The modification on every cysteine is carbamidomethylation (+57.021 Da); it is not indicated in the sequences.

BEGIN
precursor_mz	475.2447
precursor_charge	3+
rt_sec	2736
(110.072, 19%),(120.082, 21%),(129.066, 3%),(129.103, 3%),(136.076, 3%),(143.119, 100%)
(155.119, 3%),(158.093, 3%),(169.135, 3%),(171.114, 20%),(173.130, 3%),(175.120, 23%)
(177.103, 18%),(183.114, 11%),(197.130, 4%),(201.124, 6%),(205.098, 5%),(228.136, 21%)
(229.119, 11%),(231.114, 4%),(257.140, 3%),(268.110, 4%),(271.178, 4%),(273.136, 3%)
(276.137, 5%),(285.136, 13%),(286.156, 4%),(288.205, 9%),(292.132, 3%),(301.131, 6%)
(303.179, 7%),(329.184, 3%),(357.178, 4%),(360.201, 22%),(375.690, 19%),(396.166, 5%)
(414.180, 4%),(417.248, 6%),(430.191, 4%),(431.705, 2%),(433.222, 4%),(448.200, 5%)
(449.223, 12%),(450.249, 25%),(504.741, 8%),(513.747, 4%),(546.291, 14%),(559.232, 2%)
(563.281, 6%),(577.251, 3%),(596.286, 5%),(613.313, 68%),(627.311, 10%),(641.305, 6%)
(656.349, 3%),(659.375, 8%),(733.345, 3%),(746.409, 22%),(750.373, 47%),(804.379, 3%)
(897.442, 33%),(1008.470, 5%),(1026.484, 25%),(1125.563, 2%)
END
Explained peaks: y1 175.120 | y2 303.179 | y3 450.249 | y4 613.313 | y5 750.373 | y5(2+) 375.690 | y6 897.442 | y6(2+) 449.223 | y7 1026.484 | y7(2+) 513.747 | y8 1125.563 | y8(2+) 563.281 | y10(2+) 627.311 | b2 171.114 | b3 228.136 | y1-NH3 158.093 | y2-NH3 286.156 | y3-NH3 433.222 | y4-NH3 596.286 | y5-NH3 733.345 | y7-H2O 1008.470 | y7-H2O(2+) 504.741 | b7-H2O 656.349 | a2 143.119 | int(GA) 129.066 | int(VE-CO) 201.124 | int(VE) 229.119 | int(FH-CO) 257.140 | int(HY-CO) 273.136 | int(FQ) 276.137 | int(FH) 285.136 | int(HY) 301.131 | int(GAVE) 357.178 | int(EFH-H2O) 396.166 | int(EFH) 414.180 | int(FHY) 448.200 | Imm-H 110.072 | Imm-F 120.082 | Imm-Y 136.076
Assignment: GLGAVEFHYFQR [firm]
Chemical formula: C67H94N18O17 | Error: +5.5 ppm | Source protein: tRNA:m(4)X modification enzyme TRM13 homolog (TRMT13, Q9NUP7) | Organism: Homo sapiens | Order taken from the database: G1-L2

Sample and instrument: The biological material was derived from Homo sapiens. Method used for fragmentation: HCD.